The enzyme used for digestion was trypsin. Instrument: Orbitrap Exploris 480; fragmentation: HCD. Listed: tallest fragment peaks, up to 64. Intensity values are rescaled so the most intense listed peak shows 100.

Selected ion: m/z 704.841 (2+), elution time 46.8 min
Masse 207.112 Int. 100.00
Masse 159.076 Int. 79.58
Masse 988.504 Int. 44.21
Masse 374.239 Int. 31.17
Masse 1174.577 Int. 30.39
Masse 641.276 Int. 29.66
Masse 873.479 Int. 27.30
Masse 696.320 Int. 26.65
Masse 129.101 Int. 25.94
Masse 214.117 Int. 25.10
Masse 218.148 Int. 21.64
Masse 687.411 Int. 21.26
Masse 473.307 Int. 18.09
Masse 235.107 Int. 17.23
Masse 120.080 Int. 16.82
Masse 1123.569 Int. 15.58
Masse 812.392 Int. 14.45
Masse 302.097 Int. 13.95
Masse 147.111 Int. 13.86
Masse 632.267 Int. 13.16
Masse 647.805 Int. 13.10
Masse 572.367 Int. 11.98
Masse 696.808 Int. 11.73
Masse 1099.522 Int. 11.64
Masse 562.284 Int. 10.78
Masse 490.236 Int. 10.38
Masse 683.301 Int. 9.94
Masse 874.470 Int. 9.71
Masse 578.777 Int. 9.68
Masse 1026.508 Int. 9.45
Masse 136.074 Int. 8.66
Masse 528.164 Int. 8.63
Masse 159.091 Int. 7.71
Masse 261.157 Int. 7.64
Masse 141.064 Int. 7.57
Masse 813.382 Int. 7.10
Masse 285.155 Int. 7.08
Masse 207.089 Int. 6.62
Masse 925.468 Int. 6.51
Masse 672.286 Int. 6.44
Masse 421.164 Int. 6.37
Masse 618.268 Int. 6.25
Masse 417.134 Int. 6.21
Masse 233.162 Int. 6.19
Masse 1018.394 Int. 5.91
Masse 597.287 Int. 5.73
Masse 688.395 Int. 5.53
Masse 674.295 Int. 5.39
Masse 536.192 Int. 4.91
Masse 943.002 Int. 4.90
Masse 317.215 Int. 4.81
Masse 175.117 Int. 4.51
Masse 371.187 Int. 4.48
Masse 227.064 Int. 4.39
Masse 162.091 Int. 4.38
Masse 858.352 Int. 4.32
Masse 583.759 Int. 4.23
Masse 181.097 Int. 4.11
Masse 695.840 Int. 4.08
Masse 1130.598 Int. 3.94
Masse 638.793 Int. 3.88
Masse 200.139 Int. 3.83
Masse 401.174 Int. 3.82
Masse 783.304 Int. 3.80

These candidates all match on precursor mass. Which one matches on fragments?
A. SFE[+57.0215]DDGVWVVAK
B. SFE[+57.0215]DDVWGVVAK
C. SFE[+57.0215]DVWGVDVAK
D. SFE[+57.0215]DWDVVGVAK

D - SFE[+57.0215]DWDVVGVAK.

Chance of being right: 90%
Peak identities: imm F = 120.080; y1-H2O = 129.101; y1 = 147.111; imm W = 159.091; y2-H2O = 200.139; a2 = 207.112; y2 = 218.148; b2 = 235.107; E[+57.0215]D internal = 302.097; y3 = 317.215; DVVG internal = 371.187; y4 = 374.239; b3 = 421.164; y5 = 473.307; b4 = 536.192; y6 = 572.367; y10-H2O²⁺ = 578.777; y7 = 687.411; prec-H2O²⁺ = 695.840; prec-NH3²⁺ = 696.320; y8 = 873.479; y9 = 988.504; y10 = 1174.577